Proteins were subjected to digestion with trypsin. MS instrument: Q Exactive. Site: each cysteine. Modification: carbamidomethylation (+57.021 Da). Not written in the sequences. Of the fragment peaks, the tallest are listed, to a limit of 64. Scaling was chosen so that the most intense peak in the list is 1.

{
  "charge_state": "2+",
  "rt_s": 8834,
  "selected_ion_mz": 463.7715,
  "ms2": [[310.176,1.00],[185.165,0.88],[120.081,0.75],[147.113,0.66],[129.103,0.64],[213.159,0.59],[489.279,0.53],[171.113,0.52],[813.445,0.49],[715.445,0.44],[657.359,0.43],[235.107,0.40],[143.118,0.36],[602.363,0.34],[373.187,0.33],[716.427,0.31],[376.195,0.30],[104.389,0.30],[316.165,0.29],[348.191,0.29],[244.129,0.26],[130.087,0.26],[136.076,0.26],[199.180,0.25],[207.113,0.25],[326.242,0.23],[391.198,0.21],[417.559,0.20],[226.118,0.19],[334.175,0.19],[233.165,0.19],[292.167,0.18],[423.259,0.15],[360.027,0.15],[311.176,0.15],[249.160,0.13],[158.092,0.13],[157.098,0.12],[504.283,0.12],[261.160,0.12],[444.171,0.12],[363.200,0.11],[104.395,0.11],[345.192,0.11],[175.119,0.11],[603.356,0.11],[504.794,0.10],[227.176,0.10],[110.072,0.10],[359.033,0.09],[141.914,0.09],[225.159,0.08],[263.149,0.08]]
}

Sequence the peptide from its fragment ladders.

Precursor m/z 463.7715, charge 2+, neutral mass 925.528 Da.

y series, reading in from the C-terminus, initial value water plus a proton (19.018):
y1 147.113: +128.095 = K
y2 310.176: +163.063 = Y
y3 423.259: +113.083 = L/I
y5 657.359: +234.100 = possibly A + Y, or F + S, or H + P
y 813.445: +156.086 = possibly R, or G + V
What is left from the last y ion to MH+: 113.09 = L/I

b-ion series, N-terminus onward, starting at 1.007 (a proton):
b2 171.113: +170.106 = possibly A + V, or G + L/I
b 504.283: +333.170 = unidentified residues
How far from the last b ion to MH+ minus water? 404.24 = unidentified residues

Across the two ladders, b 171.113 to the complement of y 813.445: 57.01 = G
Across the two ladders, b 171.113 to the complement of y 657.359: 99.07 = V

Together the steps give LGV[gap 234.100]LYK, with each open stretch written as its mass. Each L may be isoleucine.

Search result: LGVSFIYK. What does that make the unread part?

The gap of 234.100 is SF, calculated 234.100.
Its calculated mass is 925.527 Da, and the precursor gives 925.528.

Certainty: 0.99
Fragment matches:
| m/z | ion |
|---|---|
| 147.113 | y1+ |
| 310.176 | y2+ |
| 423.259 | y3+ |
| 657.359 | y5+ |
| 813.445 | y7+ |
| 171.113 | b2+ |
| 504.283 | b5+ |
| 129.103 | y1-H2O+ |
| 130.087 | y1-NH3+ |
| 292.167 | y2-H2O+ |
| 143.118 | a2+ |
| 226.118 | int. GVS-H2O |
| 244.129 | int. GVS |
| 316.165 | int. VSF-H2O |
| 334.175 | int. VSF |
| 348.191 | int. SFI |
| 391.198 | int. GVSF |
| 120.081 | imm. F |
| 136.076 | imm. Y |